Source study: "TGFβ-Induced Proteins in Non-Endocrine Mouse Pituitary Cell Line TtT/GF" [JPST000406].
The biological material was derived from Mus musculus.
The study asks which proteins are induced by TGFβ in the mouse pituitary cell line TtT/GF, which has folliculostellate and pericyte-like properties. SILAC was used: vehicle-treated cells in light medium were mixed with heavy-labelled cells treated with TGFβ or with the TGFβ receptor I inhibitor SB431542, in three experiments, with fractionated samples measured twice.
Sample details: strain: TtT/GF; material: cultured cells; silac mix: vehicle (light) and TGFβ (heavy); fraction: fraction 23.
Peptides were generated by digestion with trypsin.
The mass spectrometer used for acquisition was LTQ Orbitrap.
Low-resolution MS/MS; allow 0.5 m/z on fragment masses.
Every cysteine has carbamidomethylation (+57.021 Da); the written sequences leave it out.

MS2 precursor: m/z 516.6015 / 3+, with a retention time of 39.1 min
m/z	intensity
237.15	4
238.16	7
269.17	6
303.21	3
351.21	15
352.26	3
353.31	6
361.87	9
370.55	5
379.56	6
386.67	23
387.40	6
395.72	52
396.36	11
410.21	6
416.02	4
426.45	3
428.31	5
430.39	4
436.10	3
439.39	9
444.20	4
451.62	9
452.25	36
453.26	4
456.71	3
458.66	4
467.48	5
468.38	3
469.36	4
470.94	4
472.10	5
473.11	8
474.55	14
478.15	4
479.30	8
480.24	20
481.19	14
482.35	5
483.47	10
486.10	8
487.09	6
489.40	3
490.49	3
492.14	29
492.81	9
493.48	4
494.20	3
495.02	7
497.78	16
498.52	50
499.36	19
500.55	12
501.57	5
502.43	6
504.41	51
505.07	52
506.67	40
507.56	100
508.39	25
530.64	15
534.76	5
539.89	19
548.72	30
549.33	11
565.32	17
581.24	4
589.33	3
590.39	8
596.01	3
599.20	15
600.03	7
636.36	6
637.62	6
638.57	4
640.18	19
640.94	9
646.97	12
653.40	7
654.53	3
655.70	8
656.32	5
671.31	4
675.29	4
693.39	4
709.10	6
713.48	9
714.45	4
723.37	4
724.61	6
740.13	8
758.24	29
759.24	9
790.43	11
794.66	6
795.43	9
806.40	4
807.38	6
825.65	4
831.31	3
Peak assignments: 238.16 y2+ +GR(+6) | 351.21 y3+ +L | 452.25 y4+ +T | 565.32 y5+ +L | 636.36 y6+ +A | 790.43 y8+ +PG | 395.72 y8++ | 439.39 y9++ +S | 497.78 y15+++ | 671.31 b7+ | 758.24 b8+ +S | 492.14 b11++ +PGA | 548.72 b12++ +L | 599.20 b13++ +T | 480.24 b5-NH3+ | 539.89 b12-H2O++ | 646.97 b14-H2O++ | 352.26 y3+ isotope | 453.26 y4+ isotope | 759.24 b8+ isotope
Interpretation: GSHSQSSSPGALTLGR(+6)
Confidence: 0.99
Modified residues: a heavy SILAC label on R16 | Chemical formula: C56[13C]6H104N22O24 | Calculated monoisotopic mass: 1546.7795 Da | Error: +2.0 ppm | Cleavages seen: 8 of 15 | Protein: Synapsin-1 (Syn1, O88935) | Species: Mus musculus | Observed mass: 1546.783 Da